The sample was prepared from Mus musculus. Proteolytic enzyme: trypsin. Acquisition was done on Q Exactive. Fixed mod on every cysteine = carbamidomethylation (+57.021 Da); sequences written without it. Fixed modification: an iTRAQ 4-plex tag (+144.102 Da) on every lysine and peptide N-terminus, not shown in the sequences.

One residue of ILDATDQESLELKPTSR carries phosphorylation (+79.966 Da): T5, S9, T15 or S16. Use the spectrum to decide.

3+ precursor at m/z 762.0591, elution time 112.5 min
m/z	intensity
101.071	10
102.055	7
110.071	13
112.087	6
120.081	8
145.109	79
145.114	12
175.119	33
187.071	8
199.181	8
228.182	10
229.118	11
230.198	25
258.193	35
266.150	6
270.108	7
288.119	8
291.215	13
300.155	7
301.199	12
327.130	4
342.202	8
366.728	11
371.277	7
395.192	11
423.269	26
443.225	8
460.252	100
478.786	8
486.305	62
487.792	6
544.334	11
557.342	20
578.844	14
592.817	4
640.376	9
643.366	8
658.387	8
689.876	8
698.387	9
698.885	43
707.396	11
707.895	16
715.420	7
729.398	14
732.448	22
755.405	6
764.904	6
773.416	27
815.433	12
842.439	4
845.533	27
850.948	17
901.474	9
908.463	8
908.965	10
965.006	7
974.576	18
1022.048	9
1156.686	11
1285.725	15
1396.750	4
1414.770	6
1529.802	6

Ion evidence (b5+ at 658.387, b6+ at 773.416 and b7+ at 901.474) fits S9, not T5. Looking at y6++ at 423.269, y4+ at 460.252 and y6+ at 845.533, the match is with S9, not with T15. The ion evidence from y6++ at 423.269, y4+ at 460.252 and y6+ at 845.533 matches a modified S9 and not a modification on S16. Modified at S9: ILDATDQES(+79.97)LELKPTSR.

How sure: 0.99
Fragment ions:
y4+: 460.252
intact tag: 145.109
b3+: 486.305
b1+: 258.193
y1+: 175.119
b6+: 773.416
y6+: 845.533
y6++: 423.269
a1+: 230.198
y5+: 732.448
b4+: 557.342
y7+: 974.576
y14-H3PO4++: 850.948
y11-H3PO4++ M+1: 707.895
y10-H3PO4+: 1285.725
y9-H3PO4++: 578.844
parent-H3PO4+++: 729.398
y13-H3PO4++: 815.433
LD internal: 229.118
y11-H3PO4++: 707.396
y5++: 366.728
y8++: 544.334
y9-H3PO4+: 1156.686
y15-H3PO4++ M+1: 908.965
imm. Q: 101.071
b7+: 901.474
b5-H2O+: 640.376
y15-H3PO4++: 908.463
DAT internal: 288.119
y10-H3PO4++: 643.366
y7-H2O++: 478.786
DA internal: 187.071
b5+: 658.387
y4-NH3+: 443.225
b2+: 371.277
y16-H3PO4++: 965.006
y5-NH3+: 715.420
imm. E: 102.055
DAT-H2O internal: 270.108
LDA internal: 300.155
imm. R-NH3: 112.087
y7++: 487.792
y12-H3PO4++: 764.904
b6-H2O+: 755.405